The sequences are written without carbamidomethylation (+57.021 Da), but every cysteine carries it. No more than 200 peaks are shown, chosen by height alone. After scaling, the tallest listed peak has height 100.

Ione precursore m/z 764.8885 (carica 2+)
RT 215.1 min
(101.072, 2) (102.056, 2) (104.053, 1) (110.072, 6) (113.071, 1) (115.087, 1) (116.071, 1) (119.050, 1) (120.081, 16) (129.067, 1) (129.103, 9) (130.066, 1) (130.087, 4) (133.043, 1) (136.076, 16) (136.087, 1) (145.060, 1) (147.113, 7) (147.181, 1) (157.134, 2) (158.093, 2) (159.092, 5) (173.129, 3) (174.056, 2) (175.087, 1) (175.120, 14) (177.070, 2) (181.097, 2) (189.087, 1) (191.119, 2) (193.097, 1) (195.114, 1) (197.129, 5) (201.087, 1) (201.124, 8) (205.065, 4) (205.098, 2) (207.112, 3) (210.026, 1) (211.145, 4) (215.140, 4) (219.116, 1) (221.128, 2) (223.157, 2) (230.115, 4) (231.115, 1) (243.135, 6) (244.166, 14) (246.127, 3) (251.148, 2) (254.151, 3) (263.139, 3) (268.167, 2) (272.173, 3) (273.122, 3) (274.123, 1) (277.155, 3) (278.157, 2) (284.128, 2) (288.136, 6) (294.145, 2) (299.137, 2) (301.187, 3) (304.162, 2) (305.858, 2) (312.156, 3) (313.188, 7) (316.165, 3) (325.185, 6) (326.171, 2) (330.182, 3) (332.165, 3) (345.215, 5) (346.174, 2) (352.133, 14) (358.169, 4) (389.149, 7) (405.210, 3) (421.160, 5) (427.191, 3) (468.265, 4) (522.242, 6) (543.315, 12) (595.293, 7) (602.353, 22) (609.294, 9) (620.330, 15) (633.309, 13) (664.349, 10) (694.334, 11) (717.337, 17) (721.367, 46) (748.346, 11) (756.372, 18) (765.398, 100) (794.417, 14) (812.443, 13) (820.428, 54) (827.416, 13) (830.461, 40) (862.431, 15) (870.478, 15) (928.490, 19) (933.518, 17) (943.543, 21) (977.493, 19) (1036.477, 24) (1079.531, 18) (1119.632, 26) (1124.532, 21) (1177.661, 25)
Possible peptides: {"M[Oxidation]GFSFLEVGSITPK": "99%"}
Elemental formula: C70H109N15O21S
Error: -1.2 ppm
Intensity explained: 24%
Bonds covered: 8 of 13
Precursor neutral mass: 1527.762 Da
Explained peaks: 102.056 (imm. E) | 104.053 (imm. M) | 120.081 (imm. F) | 129.103 (y(1)-H2O) | 130.087 (y(1)-NH3) | 147.113 (y(1)) | 177.070 (a(2)) | 205.065 (b(2)) | 244.166 (y(2)) | 288.136 (b(3)-CH4SO) | 345.215 (y(3)) | 352.133 (b(3)) | 421.160 (b(4)-H2O) | 602.353 (y(6)) | 756.372 (precursor-NH3^2) | 812.443 (y(8)-H2O) | 830.461 (y(8)) | 943.543 (y(9)) | 1177.661 (y(11))

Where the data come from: Species in the dataset: Homo sapiens and Toxoplasma gondii RH. Recorded for this sample: strain: RH AP2XII-1 mAID / AP2XI-2 mAID; material: infected human foreskin fibroblast cells; genotype: AP2XII-1 and AP2XI-2 conditional double knockdown (auxin-inducible degron); treatment: indole-3-acetic acid (AP2 depletion); time: 48 h; medium: DMEM with 10% fetal bovine serum. The proteins were cleaved with trypsin. Instrument of acquisition: Q Exactive HF.